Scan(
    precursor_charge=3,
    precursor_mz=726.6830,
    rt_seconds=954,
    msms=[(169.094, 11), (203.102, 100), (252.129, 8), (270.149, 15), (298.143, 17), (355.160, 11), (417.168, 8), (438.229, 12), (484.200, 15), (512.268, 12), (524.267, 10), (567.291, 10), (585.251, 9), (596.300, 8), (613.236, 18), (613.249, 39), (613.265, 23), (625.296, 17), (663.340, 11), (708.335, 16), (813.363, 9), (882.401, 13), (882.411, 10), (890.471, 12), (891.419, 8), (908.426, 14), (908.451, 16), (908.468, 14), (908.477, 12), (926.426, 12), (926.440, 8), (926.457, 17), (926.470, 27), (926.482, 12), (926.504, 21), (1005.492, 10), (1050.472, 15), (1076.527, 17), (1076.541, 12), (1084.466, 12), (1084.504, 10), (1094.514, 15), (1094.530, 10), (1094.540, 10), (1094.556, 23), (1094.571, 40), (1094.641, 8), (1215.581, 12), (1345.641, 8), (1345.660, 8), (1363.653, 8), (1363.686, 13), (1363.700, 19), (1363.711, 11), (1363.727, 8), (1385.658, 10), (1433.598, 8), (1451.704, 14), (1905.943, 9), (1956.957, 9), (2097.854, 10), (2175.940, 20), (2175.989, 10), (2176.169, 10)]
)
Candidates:
- TPNPNTTSLPAPATPAEGEEPS, 90%
Formula: C92H144N24O37
Backbone bonds with an ion: 6 of 21
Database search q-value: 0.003
Protein: NEDD4-like E3 ubiquitin-protein ligase WWP2 (WWP2, O00308)
Protein's organism: Homo sapiens
Order not shown by the fragments: T1-T6, T7-S8, P10-A11, P12-T14, P15-E20, P21-S22
Assigned peaks: y2 = 203.102, internal-PAT-H2O = 252.129, internal-PAT = 270.149, internal-PAE = 298.143, internal-PAEG = 355.160, internal-PAPAT = 438.229, internal-PAEGE = 484.200, internal-PAEGEE = 613.249, b6 = 625.296, b7-H2O = 708.335, b8 = 813.363, b9-H2O = 908.451, b9 = 926.457, b10-H2O = 1005.492, b11-H2O = 1076.541, y11 = 1084.466, b11 = 1094.540, b14-H2O = 1345.660, b14 = 1363.686

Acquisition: Sample organism: Homo sapiens. Conditions of this sample: run type: fraction series; strain: IHW09060; material: HLA-homozygous B lymphoblastoid cells; medium: RPMI with 15% fetal bovine serum and sodium pyruvate; extract: HLA-DQ-bound peptides (SPVL3 antibody affinity eluate); fraction: RP-HPLC fraction 18. Protease treatment was omitted before the peptides were measured. The mass spectrometer used for acquisition was TripleTOF 5600.